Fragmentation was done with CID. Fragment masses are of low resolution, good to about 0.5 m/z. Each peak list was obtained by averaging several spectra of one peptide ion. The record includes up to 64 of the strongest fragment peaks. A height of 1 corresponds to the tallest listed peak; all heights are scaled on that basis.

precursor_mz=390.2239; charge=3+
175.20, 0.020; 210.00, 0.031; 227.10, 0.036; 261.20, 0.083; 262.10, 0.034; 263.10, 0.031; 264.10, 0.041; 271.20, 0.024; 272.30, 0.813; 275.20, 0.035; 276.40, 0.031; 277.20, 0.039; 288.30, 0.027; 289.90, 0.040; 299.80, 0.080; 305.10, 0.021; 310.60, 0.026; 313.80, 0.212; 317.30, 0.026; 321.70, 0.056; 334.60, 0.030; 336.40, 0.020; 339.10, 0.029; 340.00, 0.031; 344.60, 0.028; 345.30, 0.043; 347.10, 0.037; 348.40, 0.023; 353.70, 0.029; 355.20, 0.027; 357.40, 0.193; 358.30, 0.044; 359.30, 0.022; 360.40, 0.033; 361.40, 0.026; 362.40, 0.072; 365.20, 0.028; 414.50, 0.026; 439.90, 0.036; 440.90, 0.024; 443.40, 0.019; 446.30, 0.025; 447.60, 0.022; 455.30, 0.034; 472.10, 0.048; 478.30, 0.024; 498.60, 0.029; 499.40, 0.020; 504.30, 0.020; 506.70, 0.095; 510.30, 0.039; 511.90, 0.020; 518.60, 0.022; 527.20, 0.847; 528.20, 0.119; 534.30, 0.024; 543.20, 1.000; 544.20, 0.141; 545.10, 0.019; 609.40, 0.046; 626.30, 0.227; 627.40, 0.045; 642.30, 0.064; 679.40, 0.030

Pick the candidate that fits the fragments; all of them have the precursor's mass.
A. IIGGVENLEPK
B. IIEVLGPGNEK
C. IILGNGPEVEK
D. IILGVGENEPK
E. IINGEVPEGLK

Final answer: E, IINGEVPEGLK. b and y ion matches: 7 for A, 9 for B, 6 for C, 4 for D and 11 for E.

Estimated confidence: 99%
Ions assigned:
  227.10 b2+
  272.30 y5++
  313.80 b6++
  317.30 y3+
  527.20 b5+
  543.20 y5+
  544.20 y5+ isotope
  626.30 b6+
  627.40 b6+ isotope
  642.30 y6+